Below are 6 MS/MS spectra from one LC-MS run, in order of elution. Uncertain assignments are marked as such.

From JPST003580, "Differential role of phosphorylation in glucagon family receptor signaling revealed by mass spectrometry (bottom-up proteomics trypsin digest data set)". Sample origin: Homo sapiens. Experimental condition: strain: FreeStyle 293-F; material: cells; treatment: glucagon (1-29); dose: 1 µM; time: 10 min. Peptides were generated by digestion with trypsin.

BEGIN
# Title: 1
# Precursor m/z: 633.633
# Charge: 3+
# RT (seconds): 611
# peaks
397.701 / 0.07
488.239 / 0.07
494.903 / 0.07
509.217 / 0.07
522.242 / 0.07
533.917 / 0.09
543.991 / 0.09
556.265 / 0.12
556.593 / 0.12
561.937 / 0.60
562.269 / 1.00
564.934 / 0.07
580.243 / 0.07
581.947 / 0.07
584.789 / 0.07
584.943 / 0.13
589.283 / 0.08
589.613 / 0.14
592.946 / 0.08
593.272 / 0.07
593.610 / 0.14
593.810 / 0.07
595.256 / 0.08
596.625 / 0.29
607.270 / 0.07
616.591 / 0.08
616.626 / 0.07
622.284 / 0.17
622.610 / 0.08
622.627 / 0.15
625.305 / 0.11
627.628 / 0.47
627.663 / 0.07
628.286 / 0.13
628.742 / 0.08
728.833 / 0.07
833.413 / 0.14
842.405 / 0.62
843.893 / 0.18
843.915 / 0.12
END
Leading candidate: NTPSQH[Carbamidomethyl]SHSIQHSPER
Certainty: 25%
Lower-ranked matches: NTPSQHSH[Carbamidomethyl]SIQHSPER, 10%
Peak labels, taking the likeliest candidate:
| m/z | ion |
|---|---|
| 488.239 | y4 |
| 561.937 | y14+++ |
| 562.269 | y14+++ 13C |
| 589.283 | y10++ |
| 625.305 | y5 |
| 627.628 | precursor-H2O+++ |
| 842.405 | y14++ |

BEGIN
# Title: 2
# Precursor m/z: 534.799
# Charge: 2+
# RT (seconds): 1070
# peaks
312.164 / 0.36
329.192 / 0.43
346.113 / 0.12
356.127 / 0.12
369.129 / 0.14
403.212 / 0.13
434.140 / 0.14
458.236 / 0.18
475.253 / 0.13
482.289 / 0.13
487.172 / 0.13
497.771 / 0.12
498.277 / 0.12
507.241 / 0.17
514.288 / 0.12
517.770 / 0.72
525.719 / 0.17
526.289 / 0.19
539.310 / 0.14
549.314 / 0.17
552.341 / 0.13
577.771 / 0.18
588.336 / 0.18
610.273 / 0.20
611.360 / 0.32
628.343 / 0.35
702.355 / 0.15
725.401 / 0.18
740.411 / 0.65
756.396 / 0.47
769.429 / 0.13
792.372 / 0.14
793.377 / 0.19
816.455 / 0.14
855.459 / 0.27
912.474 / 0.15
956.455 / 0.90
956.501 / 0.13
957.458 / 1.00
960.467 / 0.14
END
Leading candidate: [Carbamidomethyl]-RVQGLEGPR
Certainty: 70%
Peak labels:
| m/z | ion |
|---|---|
| 312.164 | y3-NH3 |
| 329.192 | y3 |
| 458.236 | y4 |
| 498.277 | b4 |
| 526.289 | precursor-NH3++ |
| 611.360 | b5 |
| 628.343 | y6 |
| 740.411 | b6 |
| 756.396 | y7 |
| 855.459 | y8 |

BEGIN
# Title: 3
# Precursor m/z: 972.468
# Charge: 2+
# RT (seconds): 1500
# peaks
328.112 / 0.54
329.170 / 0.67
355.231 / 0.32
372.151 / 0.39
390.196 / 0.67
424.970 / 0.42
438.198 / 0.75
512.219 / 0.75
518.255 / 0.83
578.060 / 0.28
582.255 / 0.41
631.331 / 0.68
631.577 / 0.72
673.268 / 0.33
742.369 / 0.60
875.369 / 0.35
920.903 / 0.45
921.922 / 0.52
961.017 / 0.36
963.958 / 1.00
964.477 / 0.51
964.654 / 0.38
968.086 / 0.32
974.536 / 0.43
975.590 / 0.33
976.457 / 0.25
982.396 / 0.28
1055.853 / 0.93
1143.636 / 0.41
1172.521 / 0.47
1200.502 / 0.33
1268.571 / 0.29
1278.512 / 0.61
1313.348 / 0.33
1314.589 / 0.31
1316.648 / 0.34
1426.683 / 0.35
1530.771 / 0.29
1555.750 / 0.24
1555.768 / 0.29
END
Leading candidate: [Carbamidomethyl]-VEEEEERNQILQNEK
Certainty: 15%
Lower-ranked matches: VEE[Carbamidomethyl]EEERNQILQNEK, 5%; VEEE[Carbamidomethyl]EERNQILQNEK, 5%; VEEEE[Carbamidomethyl]ERNQILQNEK, 5%
Peak labels, taking the likeliest candidate:
| m/z | ion |
|---|---|
| 355.231 | int QIL |
| 372.151 | int QNE |
| 390.196 | y3 |
| 518.255 | y4 |
| 631.331 | y5 |
| 673.268 | b5 |
| 963.958 | precursor-NH3++ |
| 1172.521 | a9 |
| 1200.502 | b9 |
| 1426.683 | b11 |

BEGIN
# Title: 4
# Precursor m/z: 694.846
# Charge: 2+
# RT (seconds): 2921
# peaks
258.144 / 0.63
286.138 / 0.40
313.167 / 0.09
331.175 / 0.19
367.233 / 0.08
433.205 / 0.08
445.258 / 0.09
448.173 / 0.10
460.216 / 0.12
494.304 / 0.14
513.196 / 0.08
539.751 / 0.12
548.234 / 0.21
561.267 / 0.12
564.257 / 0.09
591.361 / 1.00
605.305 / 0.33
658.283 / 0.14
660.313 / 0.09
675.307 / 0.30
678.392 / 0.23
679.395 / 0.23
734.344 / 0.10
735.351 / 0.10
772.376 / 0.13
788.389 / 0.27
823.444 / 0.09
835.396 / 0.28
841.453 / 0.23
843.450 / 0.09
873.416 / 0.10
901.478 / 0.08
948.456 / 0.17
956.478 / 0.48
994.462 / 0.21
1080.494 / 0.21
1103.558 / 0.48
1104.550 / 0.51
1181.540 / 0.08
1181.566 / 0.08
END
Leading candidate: [Carbamidomethyl]-DLFDYSPPLHK
Certainty: 70%
Peak labels:
| m/z | ion |
|---|---|
| 258.144 | a2 |
| 286.138 | b2 |
| 433.205 | b3 |
| 494.304 | y4 |
| 513.196 | int FDYS |
| 548.234 | b4 |
| 591.361 | y5 |
| 678.392 | y6 |
| 823.444 | y7-H2O |
| 841.453 | y7 |
| 956.478 | y8 |
| 1103.558 | y9 |

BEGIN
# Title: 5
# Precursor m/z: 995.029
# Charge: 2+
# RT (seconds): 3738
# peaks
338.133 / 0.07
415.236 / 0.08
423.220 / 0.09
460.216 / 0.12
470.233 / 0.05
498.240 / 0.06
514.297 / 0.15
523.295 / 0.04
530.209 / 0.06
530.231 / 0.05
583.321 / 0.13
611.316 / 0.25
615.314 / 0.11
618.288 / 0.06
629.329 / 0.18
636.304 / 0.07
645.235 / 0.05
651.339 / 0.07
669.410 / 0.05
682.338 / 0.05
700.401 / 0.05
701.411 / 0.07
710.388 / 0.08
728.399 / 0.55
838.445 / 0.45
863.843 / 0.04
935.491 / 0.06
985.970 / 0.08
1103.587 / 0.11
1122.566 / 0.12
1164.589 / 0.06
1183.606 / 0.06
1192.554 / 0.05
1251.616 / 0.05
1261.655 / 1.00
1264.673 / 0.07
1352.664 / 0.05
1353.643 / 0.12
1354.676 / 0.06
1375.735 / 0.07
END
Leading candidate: VDVPGFLPGTAQEYGGIIR
Certainty: 90%
Molecular formula: C91H141N23O27
Monoisotopic mass: 1988.0367 Da
Peak labels:
| m/z | ion |
|---|---|
| 415.236 | int PGFL |
| 615.314 | b6 |
| 700.401 | a7 |
| 710.388 | b7-H2O |
| 728.399 | b7 |
| 838.445 | y16++ |
| 935.491 | y8 |
| 1261.655 | y12 |

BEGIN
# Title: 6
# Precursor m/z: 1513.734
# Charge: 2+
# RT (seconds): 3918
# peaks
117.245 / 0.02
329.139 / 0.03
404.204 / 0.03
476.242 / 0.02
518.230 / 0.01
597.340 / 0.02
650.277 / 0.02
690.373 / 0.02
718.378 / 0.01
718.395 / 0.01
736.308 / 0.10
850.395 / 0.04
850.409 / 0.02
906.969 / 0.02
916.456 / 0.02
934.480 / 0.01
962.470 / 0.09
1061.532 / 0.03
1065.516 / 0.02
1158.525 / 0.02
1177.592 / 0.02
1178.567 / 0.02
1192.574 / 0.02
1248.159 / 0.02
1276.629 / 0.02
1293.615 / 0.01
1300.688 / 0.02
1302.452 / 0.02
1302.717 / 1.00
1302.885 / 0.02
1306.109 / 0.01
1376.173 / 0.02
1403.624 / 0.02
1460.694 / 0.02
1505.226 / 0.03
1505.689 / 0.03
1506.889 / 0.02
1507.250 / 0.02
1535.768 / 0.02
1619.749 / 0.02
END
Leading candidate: LYQAELSQMQTQISETNVILSMDNNR
Certainty: 90%
Molecular formula: C126H208N36O46S2
Monoisotopic mass: 3025.4485 Da
Peak labels:
| m/z | ion |
|---|---|
| 476.242 | b4 |
| 518.230 | y4 |
| 718.378 | b6 |
| 736.308 | y6 |
| 916.456 | b8-NH3 |
| 962.470 | y8 |
| 1061.532 | y9 |
| 1192.574 | b10 |
| 1276.629 | y11 |
| 1293.615 | b11 |
| 1505.226 | precursor-NH3++ |